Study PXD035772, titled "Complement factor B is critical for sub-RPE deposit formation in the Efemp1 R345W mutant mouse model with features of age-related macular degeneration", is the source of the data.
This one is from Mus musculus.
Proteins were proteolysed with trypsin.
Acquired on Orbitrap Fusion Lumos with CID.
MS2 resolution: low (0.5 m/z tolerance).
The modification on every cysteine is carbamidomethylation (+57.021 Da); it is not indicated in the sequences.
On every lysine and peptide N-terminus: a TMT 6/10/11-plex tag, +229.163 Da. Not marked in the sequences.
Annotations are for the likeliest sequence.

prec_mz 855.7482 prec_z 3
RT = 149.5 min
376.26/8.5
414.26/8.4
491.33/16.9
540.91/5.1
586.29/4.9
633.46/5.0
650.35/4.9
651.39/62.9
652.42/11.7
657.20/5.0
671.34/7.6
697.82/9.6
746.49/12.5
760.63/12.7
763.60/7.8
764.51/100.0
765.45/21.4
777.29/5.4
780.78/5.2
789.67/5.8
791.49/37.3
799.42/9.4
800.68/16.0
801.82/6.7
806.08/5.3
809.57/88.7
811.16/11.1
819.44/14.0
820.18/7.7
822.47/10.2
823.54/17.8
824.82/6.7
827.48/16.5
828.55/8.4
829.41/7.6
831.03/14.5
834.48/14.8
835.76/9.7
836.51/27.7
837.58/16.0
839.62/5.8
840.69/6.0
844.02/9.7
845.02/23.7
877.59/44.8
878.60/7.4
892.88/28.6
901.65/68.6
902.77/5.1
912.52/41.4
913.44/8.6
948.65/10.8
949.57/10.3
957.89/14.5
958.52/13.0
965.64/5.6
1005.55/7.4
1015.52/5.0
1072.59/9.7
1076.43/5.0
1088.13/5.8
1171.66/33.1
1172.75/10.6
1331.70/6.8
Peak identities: 376.26 is y_1, 414.26 is b_2, 491.33 is y_2, 633.46 is y_3-H2O, 651.39 is y_3, 652.42 is y_3 iso1, 671.34 is b_4, 697.82 is y_10^2, 746.49 is y_4-H2O, 764.51 is y_4, 765.45 is y_4 iso1, 799.42 is b_5, 800.68 is b_12-H2O^2, 809.57 is b_12^2, 827.48 is y_12^2, 845.02 is b_13^2, 877.59 is y_5, 878.60 is y_5 iso1, 901.65 is b_14^2, 912.52 is b_6, 913.44 is b_6 iso1, 948.65 is y_6, 957.89 is b_15^2, 1005.55 is y_7, 1072.59 is b_7, 1076.43 is y_16^2, 1171.66 is b_8, 1172.75 is b_8 iso1, 1331.70 is b_9
Proposed sequence: PSPCQICVCDNGAILCDK (confidence 99%)
PTMs: only the fixed ones; Molecular formula: C100[13C]8H179N27[15N]2O34S4; Monoisotopic mass: 2564.2261 Da; Precursor mass error: -1.3 ppm; Explained intensity: 65%; Bonds covered: 14 of 17; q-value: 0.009; Protein's organism: Mus musculus; Order taken from the database: P1-S2, P3-C4, D10-N11